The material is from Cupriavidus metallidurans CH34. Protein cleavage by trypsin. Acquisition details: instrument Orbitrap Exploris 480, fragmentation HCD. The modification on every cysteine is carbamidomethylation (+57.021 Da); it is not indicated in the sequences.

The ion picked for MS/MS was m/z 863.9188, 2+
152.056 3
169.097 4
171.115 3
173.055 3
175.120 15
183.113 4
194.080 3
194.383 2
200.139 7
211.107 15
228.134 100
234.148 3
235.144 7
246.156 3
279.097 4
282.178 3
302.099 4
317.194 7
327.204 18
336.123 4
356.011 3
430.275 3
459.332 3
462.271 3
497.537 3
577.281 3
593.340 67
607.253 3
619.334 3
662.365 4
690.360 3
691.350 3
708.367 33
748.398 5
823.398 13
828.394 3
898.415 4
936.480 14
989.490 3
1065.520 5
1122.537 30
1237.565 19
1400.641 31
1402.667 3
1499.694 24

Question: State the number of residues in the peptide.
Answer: It has 15 residues.

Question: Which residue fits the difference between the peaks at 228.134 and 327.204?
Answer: A difference of 99.070 is observed; it matches valine (V), residue mass 99.068.

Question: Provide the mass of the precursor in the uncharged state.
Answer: From (m/z − 1.00728) × 2 we get 1725.823 Da.

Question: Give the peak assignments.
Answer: 173.055 internal DG | 175.120 y1 | 200.139 a2 | 211.107 b2-NH3 | 228.134 b2 | 246.156 y2 | 279.097 internal YD | 302.099 internal DGE | 317.194 y3 | 327.204 b3 | 430.275 y4 | 593.340 y5 | 691.350 y6-NH3 | 708.367 y6 | 823.398 y7 | 936.480 y8 | 1065.520 y9 | 1122.537 y10 | 1237.565 y11 | 1400.641 y12 | 1499.694 y13

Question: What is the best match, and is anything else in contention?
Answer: VQVYDGEIDN[Deamidated]YLAAR
Certainty: 99%

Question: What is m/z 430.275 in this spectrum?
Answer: That peak, m/z 430.275, is y4: the last 4 residues (LAAR), charge 1+.

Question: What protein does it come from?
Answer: Chaperone SurA (surA, Q1LRA3), residues 206 to 220.